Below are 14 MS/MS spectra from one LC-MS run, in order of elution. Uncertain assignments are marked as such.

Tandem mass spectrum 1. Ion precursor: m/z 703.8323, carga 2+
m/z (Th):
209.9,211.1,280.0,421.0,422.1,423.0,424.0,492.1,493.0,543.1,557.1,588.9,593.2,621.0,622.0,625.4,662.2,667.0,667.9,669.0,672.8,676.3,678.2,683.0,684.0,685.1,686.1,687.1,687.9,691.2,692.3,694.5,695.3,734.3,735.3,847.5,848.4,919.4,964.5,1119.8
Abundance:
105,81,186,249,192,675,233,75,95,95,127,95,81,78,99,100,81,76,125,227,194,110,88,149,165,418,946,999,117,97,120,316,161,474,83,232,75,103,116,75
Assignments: y6+ = 734.3 | y7+ +I = 847.5 | y10+ +SNA = 1119.8 | b6-NH3+ = 543.1 | p-H2O++ = 694.5 | y6+ 13C = 735.3 | y7+ 13C = 848.4
Suggested sequence: TGESNAIDC(+57.02)IQAK (probable)
Calculated monoisotopic mass: 1405.6507 Da; Explained intensity: 17%; Measured neutral mass: 1405.650 Da; Stretches of unproven order: T1-E3, S4-A6, D8-K13

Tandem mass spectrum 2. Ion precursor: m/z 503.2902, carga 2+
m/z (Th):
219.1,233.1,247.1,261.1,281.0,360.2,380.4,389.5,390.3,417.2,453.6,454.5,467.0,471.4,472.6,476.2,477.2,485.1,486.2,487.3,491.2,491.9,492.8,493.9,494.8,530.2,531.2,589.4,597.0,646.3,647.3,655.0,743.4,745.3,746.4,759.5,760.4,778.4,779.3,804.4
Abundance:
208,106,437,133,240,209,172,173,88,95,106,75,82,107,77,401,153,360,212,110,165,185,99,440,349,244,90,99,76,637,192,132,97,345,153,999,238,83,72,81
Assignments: y2+ +NK = 261.1 | y4+ +SQ = 476.2 | y5+ +I = 589.4 | y6+ +G = 646.3 | y7+ +L = 759.5 | y7++ = 380.4 | b2+ +VF = 247.1 | b3+ +L = 360.2 | b4+ +G = 417.2 | b5+ +I = 530.2 | b7+ +SQ = 745.3 | a2+ = 219.1 | p-H2O++ = 493.9 | y4+ 13C = 477.2 | b5+ 13C = 531.2 | y6+ 13C = 647.3 | b7+ 13C = 746.4 | y7+ 13C = 760.4
Suggested sequence: VFLGISQNK (secure)
Calculated monoisotopic mass: 1004.5655 Da; Explained intensity: 63%; Measured neutral mass: 1004.566 Da; Stretches of unproven order: V1-F2, S6-Q7, N8-K9

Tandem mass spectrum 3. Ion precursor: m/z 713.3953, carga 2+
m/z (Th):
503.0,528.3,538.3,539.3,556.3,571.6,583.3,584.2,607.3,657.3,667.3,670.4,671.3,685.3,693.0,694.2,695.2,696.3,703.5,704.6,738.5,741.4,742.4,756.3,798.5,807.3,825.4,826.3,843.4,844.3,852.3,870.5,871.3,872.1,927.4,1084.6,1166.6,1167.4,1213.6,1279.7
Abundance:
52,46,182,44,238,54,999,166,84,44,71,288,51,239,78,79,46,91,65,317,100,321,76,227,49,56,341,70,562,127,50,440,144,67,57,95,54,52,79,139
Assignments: y5+ = 583.3 | y6+ +S = 670.4 | y7+ +A = 741.4 | y8+ +E = 870.5 | y10+ +TI = 1084.6 | y11+ +E = 1213.6 | y11++ = 607.3 | b5+ = 556.3 | b6+ +E = 685.3 | b7+ +A = 756.3 | b8+ +S = 843.4 | b11+ +PPE = 1166.6 | b12+ +I = 1279.7 | b5-H2O+ = 538.3 | b6-H2O+ = 667.3 | b7-H2O+ = 738.5 | b8-H2O+ = 825.4 | a5+ = 528.3 | p-H2O++ = 704.6 | y5+ 13C = 584.2 | y6+ 13C = 671.3 | y7+ 13C = 742.4 | b8-H2O+ 13C = 826.3 | b8+ 13C = 844.3 | y8+ 13C = 871.3
Suggested sequence: LVETIEASPPEIK (secure)
Calculated monoisotopic mass: 1424.7763 Da; Explained intensity: 86%; Measured neutral mass: 1424.776 Da; Stretches of unproven order: L1-V2, T4-I5, P9-E11

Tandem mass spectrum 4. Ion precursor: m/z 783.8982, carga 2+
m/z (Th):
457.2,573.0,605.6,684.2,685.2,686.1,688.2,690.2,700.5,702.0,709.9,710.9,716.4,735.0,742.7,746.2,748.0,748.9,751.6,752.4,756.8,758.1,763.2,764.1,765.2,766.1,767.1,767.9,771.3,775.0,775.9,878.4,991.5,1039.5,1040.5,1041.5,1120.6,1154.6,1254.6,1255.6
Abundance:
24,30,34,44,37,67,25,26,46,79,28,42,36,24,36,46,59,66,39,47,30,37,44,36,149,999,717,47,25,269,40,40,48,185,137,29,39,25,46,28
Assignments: y6+ = 700.5 | y9+ +PQN = 1039.5 | y11+ +TN = 1254.6 | p-H2O++ = 775.0 | y9+ 13C = 1040.5 | y11+ 13C = 1255.6
Suggested sequence: QAITNPQNTFFGTK (probable)
Calculated monoisotopic mass: 1565.7838 Da; Explained intensity: 19%; Measured neutral mass: 1565.782 Da; Stretches of unproven order: Q1-I3, T4-N5, P6-N8, T9-K14

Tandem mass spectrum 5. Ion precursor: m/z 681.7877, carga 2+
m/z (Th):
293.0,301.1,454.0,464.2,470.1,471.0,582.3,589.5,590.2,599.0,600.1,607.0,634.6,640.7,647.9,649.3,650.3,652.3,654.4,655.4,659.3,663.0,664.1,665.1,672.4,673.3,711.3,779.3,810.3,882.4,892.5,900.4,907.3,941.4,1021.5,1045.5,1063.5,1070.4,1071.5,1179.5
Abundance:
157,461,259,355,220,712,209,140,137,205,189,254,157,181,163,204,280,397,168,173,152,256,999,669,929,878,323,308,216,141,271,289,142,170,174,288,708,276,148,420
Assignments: y4+ = 582.3 | y5+ +E = 711.3 | y6+ +V = 810.3 | y7+ +M = 941.4 | y8+ +E = 1070.4 | b2+ +YE = 293.0 | b5+ +EMV = 652.3 | a7+ = 900.4 | p-H2O++ = 672.4 | y8+ 13C = 1071.5
Suggested sequence: YEEMVEFMER (secure)
Calculated monoisotopic mass: 1361.5632 Da; Explained intensity: 24%; Measured neutral mass: 1361.561 Da; Stretches of unproven order: Y1-E2, F7-R10

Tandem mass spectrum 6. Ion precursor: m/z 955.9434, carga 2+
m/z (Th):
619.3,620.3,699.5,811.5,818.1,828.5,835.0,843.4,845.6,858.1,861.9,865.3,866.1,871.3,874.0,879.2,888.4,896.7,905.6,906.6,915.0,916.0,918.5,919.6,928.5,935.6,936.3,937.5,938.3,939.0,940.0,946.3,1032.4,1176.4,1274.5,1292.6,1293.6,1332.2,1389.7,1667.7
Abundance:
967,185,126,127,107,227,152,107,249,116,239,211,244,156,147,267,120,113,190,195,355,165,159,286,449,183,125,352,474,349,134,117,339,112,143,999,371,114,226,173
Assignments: y8+ = 918.5 | y10+ +GG = 1032.4 | b8+ = 879.2 | b9+ +G = 936.3 | b16+ = 1667.7 | b13-H2O+ = 1274.5 | y5+ or b6+ = 619.3 | y12+ or b13+ = 1292.6 | y13+ or b14+ = 1389.7
Suggested sequence: DYGGEPFIGGEAVPYDPK (probable)
Calculated monoisotopic mass: 1909.8734 Da; Explained intensity: 34%; Measured neutral mass: 1909.872 Da; Stretches of unproven order: D1-I8, E11-D16, P17-K18

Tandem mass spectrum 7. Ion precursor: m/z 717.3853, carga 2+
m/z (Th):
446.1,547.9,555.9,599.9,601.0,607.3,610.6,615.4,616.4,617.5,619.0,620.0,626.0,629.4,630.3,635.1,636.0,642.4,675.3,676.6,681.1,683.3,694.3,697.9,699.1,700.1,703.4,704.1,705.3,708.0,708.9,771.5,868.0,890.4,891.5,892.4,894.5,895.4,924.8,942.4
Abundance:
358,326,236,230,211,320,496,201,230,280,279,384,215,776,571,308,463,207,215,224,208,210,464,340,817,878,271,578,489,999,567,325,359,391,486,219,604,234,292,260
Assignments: y5+ = 607.3 | y6+ +S = 694.3 | y11++ = 610.6
Suggested sequence: DVGLNQISLFEAK (probable)
Calculated monoisotopic mass: 1432.7562 Da; Explained intensity: 8%; Measured neutral mass: 1432.756 Da; Stretches of unproven order: D1-V2, G3-I7, L9-K13

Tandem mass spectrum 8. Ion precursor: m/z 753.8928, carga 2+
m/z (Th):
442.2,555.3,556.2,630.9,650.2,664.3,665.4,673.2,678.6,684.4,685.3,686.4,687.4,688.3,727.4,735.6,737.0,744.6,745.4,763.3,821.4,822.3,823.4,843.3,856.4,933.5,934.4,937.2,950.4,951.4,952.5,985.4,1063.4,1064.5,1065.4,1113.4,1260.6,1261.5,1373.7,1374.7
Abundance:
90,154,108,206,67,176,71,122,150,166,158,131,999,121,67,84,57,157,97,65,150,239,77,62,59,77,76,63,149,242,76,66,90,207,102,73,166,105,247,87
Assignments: y5+ = 664.3 | y6+ +V = 763.3 | y8+ +GI = 933.5 | y9+ +M = 1064.5 | b9+ = 843.3 | b8-NH3+ = 727.4 | y5+ 13C = 665.4 | y9+ 13C = 1065.4
Suggested sequence: SNLAGMGIVPLC(+57.02)FK (probable)
Calculated monoisotopic mass: 1505.7734 Da; Explained intensity: 15%; Measured neutral mass: 1505.771 Da; Stretches of unproven order: S1-G5, G7-I8, P10-K14

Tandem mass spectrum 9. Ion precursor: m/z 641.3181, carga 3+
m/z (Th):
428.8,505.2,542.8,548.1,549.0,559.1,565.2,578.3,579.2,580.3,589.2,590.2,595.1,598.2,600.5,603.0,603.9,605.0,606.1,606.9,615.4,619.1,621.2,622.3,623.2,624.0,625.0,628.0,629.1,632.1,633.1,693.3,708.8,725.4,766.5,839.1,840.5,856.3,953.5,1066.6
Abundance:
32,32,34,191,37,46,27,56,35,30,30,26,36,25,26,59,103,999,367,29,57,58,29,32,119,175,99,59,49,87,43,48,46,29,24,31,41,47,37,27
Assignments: y5+ = 693.3 | y6+ +Y = 856.3 | b7+ = 725.4 | b9+ +DI = 953.5 | b10+ +L = 1066.6 | b11++ +Y = 615.4
Suggested sequence: IEGPAAWDILYNFEQR (probable)
Calculated monoisotopic mass: 1920.9370 Da; Explained intensity: 7%; Measured neutral mass: 1920.932 Da; Stretches of unproven order: I1-W7, D8-I9, N12-R16

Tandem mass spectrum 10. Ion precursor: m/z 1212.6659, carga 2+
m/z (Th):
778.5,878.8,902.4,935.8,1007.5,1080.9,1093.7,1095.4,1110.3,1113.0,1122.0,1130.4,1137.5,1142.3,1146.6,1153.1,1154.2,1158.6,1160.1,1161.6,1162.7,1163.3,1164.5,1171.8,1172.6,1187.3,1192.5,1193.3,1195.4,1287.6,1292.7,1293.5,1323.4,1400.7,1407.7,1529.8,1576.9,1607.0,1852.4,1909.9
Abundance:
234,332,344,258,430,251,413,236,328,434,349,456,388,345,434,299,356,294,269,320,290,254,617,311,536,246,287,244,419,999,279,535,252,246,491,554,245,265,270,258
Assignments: y13+ = 1287.6 | y14+ +L = 1400.7 | y15+ +E = 1529.8 | y19+ = 1909.9 | b12+ = 1137.5
Suggested sequence: GDGTLAPVAIELSTPLLEGGLTTAK (uncertain)
Measured neutral mass: 2423.317 Da

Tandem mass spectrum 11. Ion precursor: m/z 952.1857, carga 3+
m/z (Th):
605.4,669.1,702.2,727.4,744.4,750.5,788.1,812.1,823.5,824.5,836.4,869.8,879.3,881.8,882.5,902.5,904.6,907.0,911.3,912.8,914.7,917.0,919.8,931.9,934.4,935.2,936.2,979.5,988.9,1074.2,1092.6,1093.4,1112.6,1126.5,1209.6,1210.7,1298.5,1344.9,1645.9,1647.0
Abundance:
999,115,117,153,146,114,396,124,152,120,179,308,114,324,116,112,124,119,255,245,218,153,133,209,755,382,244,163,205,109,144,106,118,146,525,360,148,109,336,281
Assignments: y6+ = 744.4 | y10+ = 1112.6 | y11+ +P = 1209.6 | y11++ = 605.4 | y18++ = 881.8 | b11+ = 979.5 | b12+ +L = 1092.6 | b18++ = 788.1 | b19+ +A = 1645.9 | b19++ = 823.5 | y6-NH3+ = 727.4 | b17-H2O++ = 750.5 | b12+ 13C = 1093.4 | y11+ 13C = 1210.7 | b19+ 13C = 1647.0
Suggested sequence: SGVPNALVVAALDPAAAGAPPALSPEPVFR (uncertain)
Measured neutral mass: 2853.535 Da

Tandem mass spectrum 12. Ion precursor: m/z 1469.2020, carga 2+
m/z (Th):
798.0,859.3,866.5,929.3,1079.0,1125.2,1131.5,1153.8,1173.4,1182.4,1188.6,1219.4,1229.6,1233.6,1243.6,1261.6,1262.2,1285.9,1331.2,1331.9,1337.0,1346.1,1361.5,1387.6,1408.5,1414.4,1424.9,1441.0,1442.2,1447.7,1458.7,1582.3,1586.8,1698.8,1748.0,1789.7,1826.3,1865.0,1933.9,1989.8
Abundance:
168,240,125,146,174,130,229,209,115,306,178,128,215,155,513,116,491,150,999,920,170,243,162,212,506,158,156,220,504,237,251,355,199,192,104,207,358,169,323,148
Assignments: y9+ = 929.3 | y11+ +TT = 1131.5 | y14+ +VLD = 1458.7 | y15+ +Q = 1586.8 | y17+ +YD = 1865.0 | y21++ = 1182.4 | y24++ +PSN = 1331.2 | y25++ +I = 1387.6 | y12-NH3+ = 1229.6 | b10-NH3+ = 1219.4 | b15-NH3+ = 1789.7
Suggested sequence: YIPSNTFSYYDQVLDTTAMLGAVPDR (probable)
Calculated monoisotopic mass: 2936.3902 Da; Explained intensity: 29%; Measured neutral mass: 2936.389 Da; Stretches of unproven order: P3-N5, T6-Y9, Y10-D11, V13-D15, A18-R26

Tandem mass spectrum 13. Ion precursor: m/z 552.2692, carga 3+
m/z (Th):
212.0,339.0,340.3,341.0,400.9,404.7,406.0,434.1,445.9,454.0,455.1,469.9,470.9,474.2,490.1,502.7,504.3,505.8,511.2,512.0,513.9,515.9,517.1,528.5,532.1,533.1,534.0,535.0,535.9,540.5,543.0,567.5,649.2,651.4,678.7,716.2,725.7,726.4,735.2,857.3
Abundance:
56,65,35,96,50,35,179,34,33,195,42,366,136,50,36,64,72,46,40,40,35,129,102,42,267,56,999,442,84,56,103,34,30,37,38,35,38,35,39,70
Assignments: y4+ = 504.3 | y5+ +F = 651.4 | b8+ = 857.3 | b9++ +F = 502.7
Suggested sequence: ADLADELEFFTDLR (probable)
Calculated monoisotopic mass: 1653.7886 Da; Explained intensity: 6%; Measured neutral mass: 1653.786 Da; Stretches of unproven order: A1-E8, T11-R14

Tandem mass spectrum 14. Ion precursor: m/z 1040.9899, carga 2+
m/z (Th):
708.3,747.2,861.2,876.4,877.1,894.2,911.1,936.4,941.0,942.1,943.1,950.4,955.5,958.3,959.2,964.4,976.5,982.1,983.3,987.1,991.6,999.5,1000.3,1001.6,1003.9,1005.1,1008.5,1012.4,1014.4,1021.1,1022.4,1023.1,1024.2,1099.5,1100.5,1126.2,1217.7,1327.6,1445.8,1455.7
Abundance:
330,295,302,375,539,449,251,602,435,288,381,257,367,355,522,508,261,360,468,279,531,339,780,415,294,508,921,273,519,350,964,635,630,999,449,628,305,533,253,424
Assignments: y6+ = 708.3 | y8+ +DL = 936.4 | y9+ +Y = 1099.5 | y11+ +DI = 1327.6 | y12+ +Q = 1455.7 | y16++ = 976.5 | b8-H2O+ = 964.4 | y9+ 13C = 1100.5
Suggested sequence: EFDSFQDIYDLYDGLLK (probable)
Calculated monoisotopic mass: 2079.9677 Da; Explained intensity: 22%; Measured neutral mass: 2079.965 Da; Stretches of unproven order: F2-F5, D7-I8, D10-L11, Y12-K17

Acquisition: The proteins had been digested by trypsin. Fragmentation: CID. The fragment scans are low resolution (about ±0.5 m/z).